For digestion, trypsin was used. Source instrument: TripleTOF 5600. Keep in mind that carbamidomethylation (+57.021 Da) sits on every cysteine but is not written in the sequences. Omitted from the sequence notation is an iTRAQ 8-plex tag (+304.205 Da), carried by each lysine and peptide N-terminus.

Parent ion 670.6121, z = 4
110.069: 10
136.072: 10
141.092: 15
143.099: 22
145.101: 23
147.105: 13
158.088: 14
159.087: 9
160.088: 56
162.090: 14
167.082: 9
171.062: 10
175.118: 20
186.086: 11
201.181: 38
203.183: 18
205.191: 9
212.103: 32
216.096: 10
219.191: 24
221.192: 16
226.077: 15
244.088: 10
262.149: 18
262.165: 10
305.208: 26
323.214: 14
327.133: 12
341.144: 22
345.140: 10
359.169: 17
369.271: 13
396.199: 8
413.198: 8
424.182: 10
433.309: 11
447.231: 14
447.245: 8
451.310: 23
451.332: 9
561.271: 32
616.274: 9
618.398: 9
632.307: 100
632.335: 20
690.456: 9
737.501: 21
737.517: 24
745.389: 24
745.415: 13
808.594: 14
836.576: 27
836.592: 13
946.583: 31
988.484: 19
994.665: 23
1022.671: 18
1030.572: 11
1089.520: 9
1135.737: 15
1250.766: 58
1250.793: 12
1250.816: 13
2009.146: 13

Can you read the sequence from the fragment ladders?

The precursor, m/z 670.6121 with charge state 4+, has neutral mass 2678.419 Da.

The y ions, taken from the C-terminus, build up from water plus a proton (19.018):
y1 175.118: +156.100 = R
y2 262.149: +87.031 = S
y4 447.231: +185.082 = maybe A + N, or G + Q; order not shown
y5 561.271: +114.040 = N
y6 632.307: +71.036 = A
y7 745.389: +113.082 = L/I
y9 988.484: +243.095 = maybe D + Q, or E + N, or G + W; order not shown
y10 1089.520: +101.036 = T
MH+ - last y ion: 1589.91 = a gap (residues unknown)

b series (read from the N-terminus; start 1.007, a proton):
b1 737.517: +736.510 = K(+304.21) with the terminal +304.21
b2 836.576: +99.059 = V
b3 1022.671: +186.095 = W
b4 1135.737: +113.066 = L/I
b5 1250.766: +115.029 = D

Between the cleavages of b 1250.766 and y 1089.520, by the precursor mass: 340.15 = a gap (residues unknown)

From these steps alone: KVWLD[gap 340.15]T[gap 243.095]LAN[gap 185.082]SR. Mass does not tell L from I, so L stands for either.

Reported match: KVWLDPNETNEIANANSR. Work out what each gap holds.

340.15: PNE, 340.138 by calculation
243.095: NE, 243.086 by calculation
185.082: AN, 185.080 by calculation
The peptide's calculated mass is 2678.424 Da.

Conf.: secure
Marked peaks: 175.12 = y1, 262.15 = y2, 447.23 = y4, 561.27 = y5, 632.31 = y6, 745.39 = y7, 988.48 = y9, 1089.52 = y10, 737.52 = b1, 836.58 = b2, 1022.67 = b3, 1135.74 = b4, 1250.77 = b5, 359.17 = y3-NH3, 808.59 = a2, 994.67 = a3, 341.14 = int(PNE), 345.14 = int(NET)